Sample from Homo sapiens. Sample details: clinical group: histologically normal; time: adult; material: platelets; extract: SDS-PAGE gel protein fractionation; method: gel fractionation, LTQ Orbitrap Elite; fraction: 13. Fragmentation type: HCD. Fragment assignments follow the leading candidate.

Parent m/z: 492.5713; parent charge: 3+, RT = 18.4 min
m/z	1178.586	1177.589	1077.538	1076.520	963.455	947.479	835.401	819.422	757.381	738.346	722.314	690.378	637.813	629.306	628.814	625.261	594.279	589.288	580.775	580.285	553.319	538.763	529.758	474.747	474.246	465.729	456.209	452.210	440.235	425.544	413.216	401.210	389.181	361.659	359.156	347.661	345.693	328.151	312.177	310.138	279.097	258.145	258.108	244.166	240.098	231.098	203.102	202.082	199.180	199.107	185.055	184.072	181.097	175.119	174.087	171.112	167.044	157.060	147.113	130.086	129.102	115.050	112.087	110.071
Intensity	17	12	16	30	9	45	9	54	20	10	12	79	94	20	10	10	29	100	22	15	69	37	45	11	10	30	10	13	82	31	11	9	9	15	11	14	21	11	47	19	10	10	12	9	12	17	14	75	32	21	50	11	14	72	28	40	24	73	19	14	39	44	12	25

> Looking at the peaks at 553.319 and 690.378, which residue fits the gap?
Gap of 137.059 observed, consistent with residue mass 137.059 for histidine (H).

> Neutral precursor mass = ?
Evaluating 3 × (m/z − 1.00728) gives 1474.692 Da.

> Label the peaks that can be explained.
[(589.288, "y(9)^2"), (637.813, "y(10)^2"), (440.235, "y(3)"), (690.378, "y(5)"), (202.082, "b(2)"), (175.119, "y(1)"), (553.319, "y(4)"), (819.422, "y(6)"), (185.055, "b(2)-17"), (312.177, "y(2)"), (529.758, "y(8)-18^2"), (947.479, "y(7)"), (171.112, "int. PT-28"), (538.763, "y(8)^2"), (425.544, "y(10)^3"), (1076.520, "y(8)"), (465.729, "y(7)-17^2"), (174.087, "a(2)"), (110.071, "imm H"), (580.775, "y(9)-17^2"), (199.107, "int. PT"), (345.693, "y(5)^2"), (629.306, "y(10)-17^2"), (310.138, "int. PTE-18"), (231.098, "int. TE"), (580.285, "y(9)-18^2"), (181.097, "int. PT-18"), (203.102, "int. TE-28"), (240.098, "int. EQ-18"), (258.108, "int. EQ"), (112.087, "imm R-17"), (722.314, "int. PTEQEH"), (184.072, "b(2)-18"), (474.747, "y(7)^2 13C"), (359.156, "int. TEQ"), (328.151, "int. PTE"), (738.346, "precursor^2"), (474.246, "y(7)^2"), (456.209, "int. PTEQ"), (628.814, "y(10)-18^2"), (401.210, "y(6)-18^2")]

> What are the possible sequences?
SNPTEQEHLQHR
Confidence: 0.99